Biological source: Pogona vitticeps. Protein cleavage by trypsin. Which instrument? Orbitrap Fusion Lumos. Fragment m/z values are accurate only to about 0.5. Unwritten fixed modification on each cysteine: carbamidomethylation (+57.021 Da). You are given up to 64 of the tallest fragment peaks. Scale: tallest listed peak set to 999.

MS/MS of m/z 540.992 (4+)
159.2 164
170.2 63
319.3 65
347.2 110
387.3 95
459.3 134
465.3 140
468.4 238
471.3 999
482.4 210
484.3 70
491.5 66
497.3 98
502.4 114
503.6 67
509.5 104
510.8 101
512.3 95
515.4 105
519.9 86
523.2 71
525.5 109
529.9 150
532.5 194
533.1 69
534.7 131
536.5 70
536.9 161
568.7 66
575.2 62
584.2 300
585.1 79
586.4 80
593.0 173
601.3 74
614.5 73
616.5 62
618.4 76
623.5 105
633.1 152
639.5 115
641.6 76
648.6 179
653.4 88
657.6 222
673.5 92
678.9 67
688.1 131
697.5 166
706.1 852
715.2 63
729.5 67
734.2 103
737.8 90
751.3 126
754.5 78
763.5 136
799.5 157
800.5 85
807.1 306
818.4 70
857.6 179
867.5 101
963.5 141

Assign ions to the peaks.
mz,ion
159.2,imm W
347.2,b2+
471.3,y11+++
484.3,y4-H2O+
502.4,y4+
509.5,y12+++
536.9,prec-H2O++++
593.0,y9++
639.5,y5+
657.6,y10++
706.1,y11++
751.3,b6+
754.5,y12-H2O++
763.5,y12++
799.5,y6+
800.5,y6+ 13C
807.1,y13++
857.6,y14++

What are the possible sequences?
WCTTSDPEQEKCHNLQK [firm]